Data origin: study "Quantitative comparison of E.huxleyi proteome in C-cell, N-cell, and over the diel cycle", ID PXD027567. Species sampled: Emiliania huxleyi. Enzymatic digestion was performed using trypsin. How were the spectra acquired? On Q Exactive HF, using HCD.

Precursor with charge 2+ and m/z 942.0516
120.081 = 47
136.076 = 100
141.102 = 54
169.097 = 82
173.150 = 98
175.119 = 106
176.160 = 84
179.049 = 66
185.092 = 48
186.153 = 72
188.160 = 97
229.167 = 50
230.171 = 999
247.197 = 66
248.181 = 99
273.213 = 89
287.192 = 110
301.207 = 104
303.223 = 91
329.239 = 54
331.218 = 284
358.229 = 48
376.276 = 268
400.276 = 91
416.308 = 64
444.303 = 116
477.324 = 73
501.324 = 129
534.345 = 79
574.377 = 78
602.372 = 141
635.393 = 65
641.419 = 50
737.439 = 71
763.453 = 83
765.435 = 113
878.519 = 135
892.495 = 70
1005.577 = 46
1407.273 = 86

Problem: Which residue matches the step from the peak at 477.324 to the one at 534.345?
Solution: The residue matching the gap of 57.021 is glycine (G), residue mass 57.021.

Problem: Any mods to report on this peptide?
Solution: Yes (a TMT 6/10/11-plex tag on the N-terminus and a TMT 6/10/11-plex tag on K14).

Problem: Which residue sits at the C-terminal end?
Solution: Lysine, symbol K.

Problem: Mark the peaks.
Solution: 376.276 (y1 +K(+229.16)), 477.324 (y2 +T), 534.345 (y3 +G), 635.393 (y4 +T), 763.453 (y6 +GA), 892.495 (y7 +E), 1005.577 (y8 +I), 331.218 (b1 +(+229.16)-T), 444.303 (b2 +L), 501.324 (b3 +G), 602.372 (b4 +T), 765.435 (b5 +Y), 878.519 (b6 +L), 303.223 (a1), 416.308 (a2), 574.377 (a4), 737.439 (a5), 136.076 (imm Y), 230.171 (whole tag)

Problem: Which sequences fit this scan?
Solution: (+229.16)-TLGTYLIEGATGTK(+229.16) [99%]